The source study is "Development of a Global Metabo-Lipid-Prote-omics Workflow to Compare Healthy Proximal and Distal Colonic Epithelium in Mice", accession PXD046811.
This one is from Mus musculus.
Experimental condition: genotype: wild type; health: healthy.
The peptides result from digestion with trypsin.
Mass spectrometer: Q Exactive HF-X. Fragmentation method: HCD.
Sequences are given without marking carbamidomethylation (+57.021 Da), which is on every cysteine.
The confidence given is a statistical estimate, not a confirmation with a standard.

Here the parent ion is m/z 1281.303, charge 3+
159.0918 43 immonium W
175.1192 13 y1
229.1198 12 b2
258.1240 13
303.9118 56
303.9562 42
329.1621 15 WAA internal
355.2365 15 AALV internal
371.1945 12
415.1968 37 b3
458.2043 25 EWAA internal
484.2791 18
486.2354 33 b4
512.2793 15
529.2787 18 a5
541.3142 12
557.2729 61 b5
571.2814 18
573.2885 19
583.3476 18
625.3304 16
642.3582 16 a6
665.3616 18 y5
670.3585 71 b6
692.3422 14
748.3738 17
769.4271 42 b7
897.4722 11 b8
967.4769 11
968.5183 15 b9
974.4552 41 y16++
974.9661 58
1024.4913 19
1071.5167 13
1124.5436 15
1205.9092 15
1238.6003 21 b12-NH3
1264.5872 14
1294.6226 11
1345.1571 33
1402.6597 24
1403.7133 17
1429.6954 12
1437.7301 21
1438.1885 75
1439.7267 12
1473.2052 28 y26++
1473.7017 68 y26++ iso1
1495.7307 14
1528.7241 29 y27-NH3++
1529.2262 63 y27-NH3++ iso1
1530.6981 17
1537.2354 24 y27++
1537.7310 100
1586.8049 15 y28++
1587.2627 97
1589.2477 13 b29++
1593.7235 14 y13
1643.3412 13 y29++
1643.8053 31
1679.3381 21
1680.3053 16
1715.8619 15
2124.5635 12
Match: VEWAALVQAADTLNLAEVPKEPTEGYEHDETFLR
ID confidence: highly likely
PTMs: none
Formula: C172H261N43O57
Backbone bonds with an ion: 12 of 33
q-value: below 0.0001